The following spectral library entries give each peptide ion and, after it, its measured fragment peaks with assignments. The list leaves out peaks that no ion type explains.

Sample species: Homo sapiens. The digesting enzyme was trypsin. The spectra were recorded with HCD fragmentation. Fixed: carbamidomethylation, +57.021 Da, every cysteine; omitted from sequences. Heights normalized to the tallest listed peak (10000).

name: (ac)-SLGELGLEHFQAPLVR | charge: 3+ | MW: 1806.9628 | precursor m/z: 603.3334
ion 110.072: 2876 imm(H)
ion 120.081: 2297 imm(F)
ion 175.120: 4197 y1
ion 215.140: 8335 a2
ion 225.124: 2683 b2-18
ion 243.135: 808 b2
ion 300.156: 2012 b3
ion 357.179: 895 int. GELG
ion 484.275: 2422 y8^2
ion 484.327: 2957 y4
ion 555.364: 2206 y5
ion 560.321: 3596 y15^3
ion 633.855: 4458 y11^2
ion 683.425: 2428 y6
ion 690.389: 3921 y12^2
ion 774.422: 762 y14-18^2
ion 783.430: 7578 y14^2
ion 783.929: 10000 y14^2+i
ion 830.495: 5112 y7
ion 839.963: 907 y15^2
ion 967.556: 3455 y8
ion 1096.593: 1033 y9
Confidence: almost certain, 99%